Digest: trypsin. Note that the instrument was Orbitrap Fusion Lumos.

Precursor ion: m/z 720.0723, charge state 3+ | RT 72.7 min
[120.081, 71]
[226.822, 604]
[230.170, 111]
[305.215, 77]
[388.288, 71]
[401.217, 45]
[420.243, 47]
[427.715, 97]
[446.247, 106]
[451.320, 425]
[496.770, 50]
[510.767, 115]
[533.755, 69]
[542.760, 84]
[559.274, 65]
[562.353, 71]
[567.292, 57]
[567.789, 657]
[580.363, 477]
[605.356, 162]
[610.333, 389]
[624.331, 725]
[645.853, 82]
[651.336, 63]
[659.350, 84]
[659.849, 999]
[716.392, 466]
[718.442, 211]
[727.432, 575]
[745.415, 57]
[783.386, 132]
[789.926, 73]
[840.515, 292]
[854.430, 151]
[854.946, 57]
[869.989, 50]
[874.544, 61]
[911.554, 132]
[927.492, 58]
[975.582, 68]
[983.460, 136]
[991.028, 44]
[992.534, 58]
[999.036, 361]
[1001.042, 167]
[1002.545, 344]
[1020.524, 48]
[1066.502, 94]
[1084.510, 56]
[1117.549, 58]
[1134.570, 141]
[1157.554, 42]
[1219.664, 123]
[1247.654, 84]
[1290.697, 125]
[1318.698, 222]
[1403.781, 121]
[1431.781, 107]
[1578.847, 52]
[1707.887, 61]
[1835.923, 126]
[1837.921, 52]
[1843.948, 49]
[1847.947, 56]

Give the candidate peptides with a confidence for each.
{"[TMTpro]-DRSVEENLALFEK[TMTpro]": "99%"}

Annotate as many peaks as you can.
y1 +K[TMTpro]: 451.320
y2 +E: 580.363
y3 +F: 727.432
y4 +L: 840.515
y5 +A: 911.554
y12++: 869.989
b1 +[TMTpro]-D: 420.243
b5++: 446.247
b6 +E: 1020.524
b6++: 510.767
b7 +N: 1134.570
b7++: 567.789
b8 +L: 1247.654
b8++: 624.331
b9 +A: 1318.698
b9++: 659.849
b10 +L: 1431.781
b10++: 716.392
b11 +F: 1578.847
b11++: 789.926
b12 +E: 1707.887
y2-H2O: 562.353
b4-NH3: 745.415
b7-NH3: 1117.549
b7-NH3++: 559.274
b9-NH3++: 651.336
a6: 992.534
a8: 1219.664
a9: 1290.697
a10: 1403.781
imm. F: 120.081
intact tag: 305.215

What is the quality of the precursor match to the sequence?
Calculated m/z: 720.0715; error: +1.1 ppm.

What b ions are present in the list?
b1, b5, b6, b7, b8, b9, b10, b11 and b12.

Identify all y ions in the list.
y1, y2, y3, y4, y5 and y12.